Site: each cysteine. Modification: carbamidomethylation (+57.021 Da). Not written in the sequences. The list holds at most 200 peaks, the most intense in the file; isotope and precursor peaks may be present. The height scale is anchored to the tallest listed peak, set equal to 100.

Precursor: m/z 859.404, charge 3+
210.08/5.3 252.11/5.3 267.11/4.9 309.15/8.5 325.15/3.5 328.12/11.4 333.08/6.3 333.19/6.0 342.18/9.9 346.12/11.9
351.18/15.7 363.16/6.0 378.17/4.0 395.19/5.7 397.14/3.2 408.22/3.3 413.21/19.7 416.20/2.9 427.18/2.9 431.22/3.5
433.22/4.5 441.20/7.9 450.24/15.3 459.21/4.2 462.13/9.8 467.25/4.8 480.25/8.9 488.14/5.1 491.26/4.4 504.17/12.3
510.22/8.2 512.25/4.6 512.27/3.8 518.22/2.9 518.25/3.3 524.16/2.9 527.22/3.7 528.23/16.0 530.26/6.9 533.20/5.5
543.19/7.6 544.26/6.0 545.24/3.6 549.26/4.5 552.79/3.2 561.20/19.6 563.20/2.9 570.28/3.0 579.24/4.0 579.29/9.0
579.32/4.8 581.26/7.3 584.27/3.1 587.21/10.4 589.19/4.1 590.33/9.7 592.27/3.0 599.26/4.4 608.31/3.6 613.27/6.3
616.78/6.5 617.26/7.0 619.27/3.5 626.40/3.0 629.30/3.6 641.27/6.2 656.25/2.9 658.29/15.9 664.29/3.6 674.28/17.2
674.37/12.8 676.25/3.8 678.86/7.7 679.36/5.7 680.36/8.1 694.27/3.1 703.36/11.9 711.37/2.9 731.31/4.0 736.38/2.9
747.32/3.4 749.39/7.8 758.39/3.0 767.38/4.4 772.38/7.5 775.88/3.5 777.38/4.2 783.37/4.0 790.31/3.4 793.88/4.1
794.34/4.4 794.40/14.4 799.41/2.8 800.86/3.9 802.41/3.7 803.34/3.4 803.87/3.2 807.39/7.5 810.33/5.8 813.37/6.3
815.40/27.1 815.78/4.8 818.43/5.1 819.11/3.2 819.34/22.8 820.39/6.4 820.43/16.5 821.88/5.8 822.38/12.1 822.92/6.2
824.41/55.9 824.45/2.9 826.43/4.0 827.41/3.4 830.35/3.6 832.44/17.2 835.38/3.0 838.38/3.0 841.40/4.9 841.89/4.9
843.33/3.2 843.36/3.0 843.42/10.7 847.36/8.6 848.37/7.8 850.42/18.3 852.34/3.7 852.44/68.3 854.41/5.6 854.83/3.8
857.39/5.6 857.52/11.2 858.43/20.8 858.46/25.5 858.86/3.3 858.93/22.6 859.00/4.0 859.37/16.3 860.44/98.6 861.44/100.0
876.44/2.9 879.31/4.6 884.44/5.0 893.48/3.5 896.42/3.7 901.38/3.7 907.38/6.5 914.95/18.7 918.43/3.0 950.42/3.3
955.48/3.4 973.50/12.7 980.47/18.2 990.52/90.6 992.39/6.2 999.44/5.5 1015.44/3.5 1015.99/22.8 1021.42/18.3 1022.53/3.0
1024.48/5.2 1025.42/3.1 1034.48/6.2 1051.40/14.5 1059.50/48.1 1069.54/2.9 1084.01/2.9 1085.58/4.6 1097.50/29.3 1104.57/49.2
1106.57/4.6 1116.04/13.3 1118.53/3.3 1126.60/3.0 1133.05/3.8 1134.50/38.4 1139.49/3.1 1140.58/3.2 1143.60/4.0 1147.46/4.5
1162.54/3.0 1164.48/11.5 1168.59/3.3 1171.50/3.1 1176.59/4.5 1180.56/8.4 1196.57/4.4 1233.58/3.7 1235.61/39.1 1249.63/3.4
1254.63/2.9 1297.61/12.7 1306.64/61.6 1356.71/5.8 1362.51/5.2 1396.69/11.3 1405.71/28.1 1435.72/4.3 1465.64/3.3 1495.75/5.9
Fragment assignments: 626.40 y5, 1356.71 y12, 678.86 y12 2+, 736.38 y13 2+, 793.88 y14 2+, 850.42 y15 2+, 914.95 y16 2+, 980.47 y17 2+, 1015.99 y18 2+, 1059.50 y19 2+, 1116.04 y20 2+, 1180.56 y21 2+, 346.12 b3, 459.21 b4, 328.12 b3-H2O, 441.20 b4-H2O, 528.23 b5-H2O, 599.26 b6-H2O, 679.36 y12 2+ iso1
Putative peptide: ESEISAMEIDDPKSESSDQILPR
Conf.: 90%
Molecular formula: C106H174N28O44S; Monoisotopic mass: 2575.1959 Da; Intensity explained: 12%; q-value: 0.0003; Source protein: Signal recognition particle subunit SRP68 (AXX17_At5g61470, A0A178U844); Position in protein: 5-27; Organism: Arabidopsis thaliana; Measured neutral mass: 2575.190 Da

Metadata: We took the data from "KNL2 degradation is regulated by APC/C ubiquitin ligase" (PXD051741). This sample is of Arabidopsis thaliana origin. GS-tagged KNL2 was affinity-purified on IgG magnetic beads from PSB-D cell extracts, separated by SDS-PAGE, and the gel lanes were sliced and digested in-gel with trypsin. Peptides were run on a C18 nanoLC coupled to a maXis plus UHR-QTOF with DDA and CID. Sample conditions: extract: IgG bead affinity purification, in-gel tryptic digest. Digestion enzyme: trypsin. The instrument used was maXis.